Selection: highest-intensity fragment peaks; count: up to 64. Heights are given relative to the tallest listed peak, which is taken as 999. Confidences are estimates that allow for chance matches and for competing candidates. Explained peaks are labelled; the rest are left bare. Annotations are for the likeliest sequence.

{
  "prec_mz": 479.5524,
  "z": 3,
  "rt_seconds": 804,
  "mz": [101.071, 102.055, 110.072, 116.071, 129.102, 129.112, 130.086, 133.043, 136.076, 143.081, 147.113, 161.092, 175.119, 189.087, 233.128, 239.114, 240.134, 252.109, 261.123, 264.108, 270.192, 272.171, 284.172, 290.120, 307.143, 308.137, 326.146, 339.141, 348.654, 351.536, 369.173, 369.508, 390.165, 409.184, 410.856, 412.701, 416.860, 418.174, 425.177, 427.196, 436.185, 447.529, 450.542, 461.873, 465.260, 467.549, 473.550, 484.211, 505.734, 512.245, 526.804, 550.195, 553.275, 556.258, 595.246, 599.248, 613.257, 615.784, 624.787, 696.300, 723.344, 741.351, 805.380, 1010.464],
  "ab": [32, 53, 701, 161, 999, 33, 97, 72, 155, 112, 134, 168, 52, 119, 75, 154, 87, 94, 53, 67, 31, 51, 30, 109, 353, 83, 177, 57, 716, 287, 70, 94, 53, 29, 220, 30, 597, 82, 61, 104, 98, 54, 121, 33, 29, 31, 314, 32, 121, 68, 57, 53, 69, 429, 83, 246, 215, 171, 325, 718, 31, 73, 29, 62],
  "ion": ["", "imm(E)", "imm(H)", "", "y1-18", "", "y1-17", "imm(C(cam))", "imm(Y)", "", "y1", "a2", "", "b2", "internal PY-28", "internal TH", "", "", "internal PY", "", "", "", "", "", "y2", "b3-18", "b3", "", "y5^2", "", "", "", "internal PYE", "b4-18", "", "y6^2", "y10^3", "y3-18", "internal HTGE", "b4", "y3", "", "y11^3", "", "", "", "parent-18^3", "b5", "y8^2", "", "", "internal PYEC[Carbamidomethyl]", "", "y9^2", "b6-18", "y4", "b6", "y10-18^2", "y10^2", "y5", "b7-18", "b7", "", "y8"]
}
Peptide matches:
* STHTGEKPYEC[Carbamidomethyl]K (very high, 99%)
Molecular formula: C60H93N17O22S
Share of listed intensity explained: 81%
Bond coverage: 11 of 11
Protein match: Zinc finger protein 669 (ZNF669, Q96BR6)
Organism: Homo sapiens
Observed mass: 1435.635 Da

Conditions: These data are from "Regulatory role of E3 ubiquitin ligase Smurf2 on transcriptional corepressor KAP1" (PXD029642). The sample comes from Homo sapiens. Recorded for this sample: strain: HEK293T; material: cells; genotype: FLAG-KAP1 overexpression. Digest: trypsin. Spectra were recorded on Q Exactive using HCD fragmentation.